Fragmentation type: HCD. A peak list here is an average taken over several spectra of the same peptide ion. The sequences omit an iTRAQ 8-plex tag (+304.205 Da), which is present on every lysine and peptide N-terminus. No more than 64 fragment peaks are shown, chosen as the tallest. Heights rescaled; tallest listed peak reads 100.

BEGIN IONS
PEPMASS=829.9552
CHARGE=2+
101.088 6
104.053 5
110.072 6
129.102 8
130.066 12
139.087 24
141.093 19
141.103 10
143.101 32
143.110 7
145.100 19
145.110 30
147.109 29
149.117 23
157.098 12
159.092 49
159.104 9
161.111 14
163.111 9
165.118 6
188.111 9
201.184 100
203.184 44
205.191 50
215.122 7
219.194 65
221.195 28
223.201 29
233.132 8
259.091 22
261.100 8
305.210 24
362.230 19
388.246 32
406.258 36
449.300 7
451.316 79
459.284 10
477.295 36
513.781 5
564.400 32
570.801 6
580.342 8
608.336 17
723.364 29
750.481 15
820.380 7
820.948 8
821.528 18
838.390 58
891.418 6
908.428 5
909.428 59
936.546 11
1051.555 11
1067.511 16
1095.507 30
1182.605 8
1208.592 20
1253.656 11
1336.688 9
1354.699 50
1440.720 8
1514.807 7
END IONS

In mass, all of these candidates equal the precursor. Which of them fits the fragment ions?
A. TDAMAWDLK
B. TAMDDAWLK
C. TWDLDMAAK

B, sequence TAMDDAWLK.

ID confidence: confident
Assignments: 451.32 [y1]; 909.43 [b6]; 838.39 [b5]; 159.09 [imm(W)]; 477.30 [b2]; 406.26 [b1]; 564.40 [y2]; 1095.51 [b7]; 723.36 [b4]; 305.21 [tag ion]; 1208.59 [b8]; 821.53 [y4]; 608.34 [b3]; 1067.51 [a7]; 750.48 [y3]; 936.55 [y5]; 1253.66 [y8]; 459.28 [b2-H2O]; 1182.61 [y7]; 580.34 [a3]; 820.95 [precursor-H2O++]; 449.30 [a2]; 820.38 [b5-H2O]; 891.42 [b6-H2O]; 104.05 [imm(M)]